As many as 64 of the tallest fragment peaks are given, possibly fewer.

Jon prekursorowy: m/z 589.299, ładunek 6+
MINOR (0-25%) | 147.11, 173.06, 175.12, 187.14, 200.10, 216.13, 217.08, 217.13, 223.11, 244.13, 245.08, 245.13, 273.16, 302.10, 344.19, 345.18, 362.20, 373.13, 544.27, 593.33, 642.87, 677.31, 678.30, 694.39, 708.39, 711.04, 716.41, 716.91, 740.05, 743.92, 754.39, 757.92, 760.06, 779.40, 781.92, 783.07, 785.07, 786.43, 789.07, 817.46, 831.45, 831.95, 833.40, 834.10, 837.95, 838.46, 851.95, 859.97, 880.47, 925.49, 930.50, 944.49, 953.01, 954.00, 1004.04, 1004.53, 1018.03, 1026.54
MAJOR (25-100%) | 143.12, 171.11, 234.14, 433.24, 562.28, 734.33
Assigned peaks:
ion	m/z
y(1) +K	147.11
y(2) +S	234.14
y(3) +Q	362.20
y(4) +A	433.24
y(5) +E	562.28
y(6) +D	677.31
y(7) +G	734.33
y(8) +V	833.40
b(2) +AV	171.11
y(2)-H2O	216.13
y(3)-H2O	344.19
y(3)-NH3	345.18
y(5)-H2O	544.27
a(2)	143.12
GD internal	173.06
AQ internal	200.10
DE-CO internal	217.08
FP-CO internal	217.13
KD internal	244.13
DE internal	245.08
FP internal	245.13
GDE internal	302.10
GDEA internal	373.13
Proposed peptides:
  AVFPSIVGRPRHQGVMVGMGQKDSYVGDEAQSK, probability 0.90
Intensity explained: 54%
Bonds covered: 9 of 32
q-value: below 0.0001

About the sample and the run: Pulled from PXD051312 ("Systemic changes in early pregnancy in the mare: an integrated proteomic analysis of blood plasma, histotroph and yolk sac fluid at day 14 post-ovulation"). The sample was obtained from Equus caballus. Enzyme: trypsin. Fragment ions were generated by HCD.